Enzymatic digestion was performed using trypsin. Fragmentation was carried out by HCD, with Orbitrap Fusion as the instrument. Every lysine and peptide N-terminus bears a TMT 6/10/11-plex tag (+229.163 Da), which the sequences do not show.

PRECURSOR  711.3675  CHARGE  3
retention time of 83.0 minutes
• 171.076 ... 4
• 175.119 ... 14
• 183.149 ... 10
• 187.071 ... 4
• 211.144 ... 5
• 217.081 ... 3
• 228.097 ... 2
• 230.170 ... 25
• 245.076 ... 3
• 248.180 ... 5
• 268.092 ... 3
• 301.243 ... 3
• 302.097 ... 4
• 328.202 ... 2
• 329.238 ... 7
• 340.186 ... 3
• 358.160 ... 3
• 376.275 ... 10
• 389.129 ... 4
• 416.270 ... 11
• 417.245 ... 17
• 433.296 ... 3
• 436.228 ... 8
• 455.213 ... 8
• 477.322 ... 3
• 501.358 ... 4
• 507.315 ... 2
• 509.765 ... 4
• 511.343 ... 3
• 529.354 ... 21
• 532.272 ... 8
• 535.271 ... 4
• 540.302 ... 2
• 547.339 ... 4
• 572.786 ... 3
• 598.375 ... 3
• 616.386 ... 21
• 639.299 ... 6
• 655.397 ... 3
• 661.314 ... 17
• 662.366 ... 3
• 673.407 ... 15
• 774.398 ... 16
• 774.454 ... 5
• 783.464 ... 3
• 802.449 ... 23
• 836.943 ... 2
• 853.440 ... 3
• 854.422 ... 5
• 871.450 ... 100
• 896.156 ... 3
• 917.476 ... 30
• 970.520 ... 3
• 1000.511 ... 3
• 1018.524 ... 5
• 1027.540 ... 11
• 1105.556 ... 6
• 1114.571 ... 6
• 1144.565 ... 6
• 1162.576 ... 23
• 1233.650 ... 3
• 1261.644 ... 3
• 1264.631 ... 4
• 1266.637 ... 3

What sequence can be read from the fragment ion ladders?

The neutral mass is 2131.081 Da for the 3+ precursor at m/z 711.3675.

y ladder from the C-terminus, baseline water + proton = 19.018:
y1 175.119: +156.101 = R
y3 417.245: +242.126 = a gap consistent with E + L/I
y4 532.272: +115.027 = D
y5 661.314: +129.042 = E
y6 774.398: +113.084 = L/I
y7 871.450: +97.052 = P
y8 970.520: +99.070 = V
y9 1027.540: +57.020 = G
y10 1114.571: +87.031 = S
Whole peptide (MH+) minus the last y ion: 1017.52 = a gap, left open

b ladder, read from the N-terminal end, beginning with a proton (1.007):
b1 329.238: +328.231 = V with the terminal +229.16
b2 416.270: +87.032 = S
b3 529.354: +113.084 = L/I
b4 616.386: +87.032 = S
b5 673.407: +57.021 = G
b6 802.449: +129.042 = E
b7 917.476: +115.027 = D
b8 1018.524: +101.048 = T
b9 1105.556: +87.032 = S
b10 1162.576: +57.020 = G
b11 1261.644: +99.068 = V

These steps get as far as VSLSGEDTSGVPLED<242.126>R, leaving the gaps open. Mass does not tell L from I, so L stands for either.

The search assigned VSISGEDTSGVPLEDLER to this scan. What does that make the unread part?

The gap of 242.126 is LE, calculated 242.127.
Its calculated mass is 2131.085 Da, and the precursor gives 2131.081.

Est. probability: 0.99
Fragment matches:
- 175.119: y1
- 183.149: internal-PL-CO
- 187.071: internal-GE
- 211.144: internal-PL
- 217.081: internal-DT
- 230.170: tag ion
- 245.076: internal-ED
- 301.243: a1
- 302.097: internal-GED
- 329.238: b1
- 340.186: internal-PLE
- 358.160: internal-LED
- 389.129: internal-SGED
- 416.270: b2
- 417.245: y3
- 436.228: y7 2+
- 455.213: internal-PLED
- 501.358: a3
- 511.343: b3-H2O
- 529.354: b3
- 532.272: y4
- 598.375: b4-H2O
- 616.386: b4
- 655.397: b5-H2O
- 661.314: y5
- 673.407: b5
- 774.398: y6
- 774.454: a6
- 802.449: b6
- 853.440: y7-H2O
- 854.422: y7-NH3
- 871.450: y7
- 917.476: b7
- 970.520: y8
- 1000.511: b8-H2O
- 1018.524: b8
- 1027.540: y9
- 1105.556: b9
- 1114.571: y10
- 1144.565: b10-H2O
- 1162.576: b10
- 1233.650: a11
- 1261.644: b11